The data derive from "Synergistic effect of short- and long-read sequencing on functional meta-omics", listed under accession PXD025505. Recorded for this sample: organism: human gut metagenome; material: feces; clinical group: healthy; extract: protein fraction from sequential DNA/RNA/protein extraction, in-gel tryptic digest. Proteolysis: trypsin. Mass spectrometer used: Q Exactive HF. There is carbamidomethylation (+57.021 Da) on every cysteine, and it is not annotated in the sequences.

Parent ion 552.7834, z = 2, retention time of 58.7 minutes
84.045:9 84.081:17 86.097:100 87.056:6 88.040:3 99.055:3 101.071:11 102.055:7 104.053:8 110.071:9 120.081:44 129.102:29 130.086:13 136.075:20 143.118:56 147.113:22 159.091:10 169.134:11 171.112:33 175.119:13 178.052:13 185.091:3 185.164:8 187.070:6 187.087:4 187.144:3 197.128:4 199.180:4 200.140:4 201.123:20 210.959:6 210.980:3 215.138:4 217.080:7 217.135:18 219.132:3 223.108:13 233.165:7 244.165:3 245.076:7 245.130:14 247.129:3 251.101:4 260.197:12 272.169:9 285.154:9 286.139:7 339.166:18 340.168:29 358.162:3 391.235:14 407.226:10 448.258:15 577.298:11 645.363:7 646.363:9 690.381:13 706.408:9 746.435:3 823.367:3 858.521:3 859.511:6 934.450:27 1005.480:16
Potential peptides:
#1 VADELEGMLK, secure, 99%
Mods: none; Calculated mass: 1103.5533 Da; Intensity explained: 57%; Backbone bonds with an ion: 9 of 9; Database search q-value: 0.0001; Precursor neutral mass: 1103.552 Da
Fragment annotation: y1 147.113 | y2 260.197 | y3 391.235 | y4 448.258 | y5 577.298 | y6 690.381 | y8 934.450 | y9 1005.480 | b2 171.112 | b3 286.139 | y1-H2O 129.102 | y1-NH3 130.086 | a2 143.118 | internal-AD 187.070 | internal-DE-CO 217.080 | internal-ML-CO 217.135 | internal-DE 245.076 | internal-ML 245.130 | internal-DEL 358.162 | Imm-E-H2O 84.045 | Imm-K-NH3 84.081 | Imm-L/I 86.097 | Imm-D 88.040 | Imm-E 102.055 | Imm-M 104.053